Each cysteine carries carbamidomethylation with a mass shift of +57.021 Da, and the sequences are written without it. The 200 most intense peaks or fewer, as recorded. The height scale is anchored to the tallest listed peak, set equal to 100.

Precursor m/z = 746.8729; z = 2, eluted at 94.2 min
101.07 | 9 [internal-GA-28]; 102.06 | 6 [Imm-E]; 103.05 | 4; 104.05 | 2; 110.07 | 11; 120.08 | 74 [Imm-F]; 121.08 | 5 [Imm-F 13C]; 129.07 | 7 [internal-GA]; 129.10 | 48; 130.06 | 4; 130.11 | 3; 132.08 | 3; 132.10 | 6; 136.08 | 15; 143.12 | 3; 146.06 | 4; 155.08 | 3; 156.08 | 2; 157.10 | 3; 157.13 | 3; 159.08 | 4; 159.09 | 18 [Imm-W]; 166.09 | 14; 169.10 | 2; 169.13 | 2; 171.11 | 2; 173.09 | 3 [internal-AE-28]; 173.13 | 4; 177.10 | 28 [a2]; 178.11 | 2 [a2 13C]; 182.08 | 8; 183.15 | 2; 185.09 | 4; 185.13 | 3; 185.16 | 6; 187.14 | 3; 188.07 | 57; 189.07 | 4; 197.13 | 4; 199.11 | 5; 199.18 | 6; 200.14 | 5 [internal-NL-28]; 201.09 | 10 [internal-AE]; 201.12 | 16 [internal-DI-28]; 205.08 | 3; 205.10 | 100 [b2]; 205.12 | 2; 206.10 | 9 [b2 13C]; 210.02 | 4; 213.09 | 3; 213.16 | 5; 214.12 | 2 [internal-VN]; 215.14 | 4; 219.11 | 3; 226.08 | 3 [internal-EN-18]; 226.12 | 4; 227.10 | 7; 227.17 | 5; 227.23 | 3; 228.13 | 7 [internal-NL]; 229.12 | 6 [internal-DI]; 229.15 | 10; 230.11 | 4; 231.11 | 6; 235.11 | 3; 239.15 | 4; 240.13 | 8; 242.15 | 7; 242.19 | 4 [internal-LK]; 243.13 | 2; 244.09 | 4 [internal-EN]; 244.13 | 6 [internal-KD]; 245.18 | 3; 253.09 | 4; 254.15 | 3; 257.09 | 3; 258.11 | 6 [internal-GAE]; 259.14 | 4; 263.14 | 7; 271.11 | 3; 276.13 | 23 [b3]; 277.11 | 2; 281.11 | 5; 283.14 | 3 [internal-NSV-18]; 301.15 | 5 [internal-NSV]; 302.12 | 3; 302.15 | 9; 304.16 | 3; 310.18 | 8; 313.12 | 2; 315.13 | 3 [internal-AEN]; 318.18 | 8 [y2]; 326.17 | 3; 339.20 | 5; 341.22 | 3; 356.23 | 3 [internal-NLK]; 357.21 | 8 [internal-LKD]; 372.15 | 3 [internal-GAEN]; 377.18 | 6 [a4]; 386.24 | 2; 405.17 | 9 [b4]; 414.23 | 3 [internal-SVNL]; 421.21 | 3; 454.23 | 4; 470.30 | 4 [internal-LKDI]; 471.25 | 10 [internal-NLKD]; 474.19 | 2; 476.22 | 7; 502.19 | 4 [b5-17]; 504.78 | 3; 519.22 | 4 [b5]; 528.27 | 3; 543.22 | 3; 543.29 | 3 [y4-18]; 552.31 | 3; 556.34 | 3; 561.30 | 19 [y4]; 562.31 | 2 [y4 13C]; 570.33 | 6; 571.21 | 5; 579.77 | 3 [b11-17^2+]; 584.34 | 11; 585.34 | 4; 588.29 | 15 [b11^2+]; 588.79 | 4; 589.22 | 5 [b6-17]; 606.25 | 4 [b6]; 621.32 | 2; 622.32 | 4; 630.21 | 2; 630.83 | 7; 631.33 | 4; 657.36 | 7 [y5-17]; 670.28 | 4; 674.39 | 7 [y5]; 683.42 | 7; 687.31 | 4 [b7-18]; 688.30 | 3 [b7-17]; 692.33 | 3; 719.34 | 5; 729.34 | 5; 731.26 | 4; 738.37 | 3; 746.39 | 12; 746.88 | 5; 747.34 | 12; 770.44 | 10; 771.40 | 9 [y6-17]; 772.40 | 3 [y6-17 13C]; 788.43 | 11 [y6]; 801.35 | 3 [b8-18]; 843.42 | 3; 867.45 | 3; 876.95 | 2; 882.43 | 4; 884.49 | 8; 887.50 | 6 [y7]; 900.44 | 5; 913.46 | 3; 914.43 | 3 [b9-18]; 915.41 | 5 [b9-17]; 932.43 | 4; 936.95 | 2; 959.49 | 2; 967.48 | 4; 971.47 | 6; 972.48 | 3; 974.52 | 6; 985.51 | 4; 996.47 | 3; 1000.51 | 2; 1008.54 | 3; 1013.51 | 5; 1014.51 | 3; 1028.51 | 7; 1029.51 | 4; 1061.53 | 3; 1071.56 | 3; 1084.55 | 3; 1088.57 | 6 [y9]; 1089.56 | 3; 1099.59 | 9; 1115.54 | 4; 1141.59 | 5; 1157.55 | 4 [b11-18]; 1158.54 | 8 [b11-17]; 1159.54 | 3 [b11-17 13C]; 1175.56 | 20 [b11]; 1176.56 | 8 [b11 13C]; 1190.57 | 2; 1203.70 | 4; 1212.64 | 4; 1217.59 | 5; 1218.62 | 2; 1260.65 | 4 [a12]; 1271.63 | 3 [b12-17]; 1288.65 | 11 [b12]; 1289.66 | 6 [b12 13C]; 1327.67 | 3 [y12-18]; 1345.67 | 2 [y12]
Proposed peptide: FGAENSVNLKDIW - very high
Modifications: none
Molecular formula: C68H101N17O21
Theoretical neutral mass: 1491.7358 Da
Bond coverage: 11 of 12
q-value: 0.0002
Source protein: Phytanoyl-CoA dioxygenase, peroxisomal (PHYH, O14832)
Protein positions: 312-324
Organism: Homo sapiens
Residues the ladder does not order: K10-D11

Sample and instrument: This one is from Homo sapiens. Sample conditions: material: prefrontal cortex, sarkosyl-insoluble filament extract; clinical group: FTLD-TDP type C; extract: sarkosyl-insoluble, chymotrypsin digest; fraction: 4. Proteins were cut into peptides with chymotrypsin. These are HCD spectra acquired on Q Exactive Plus.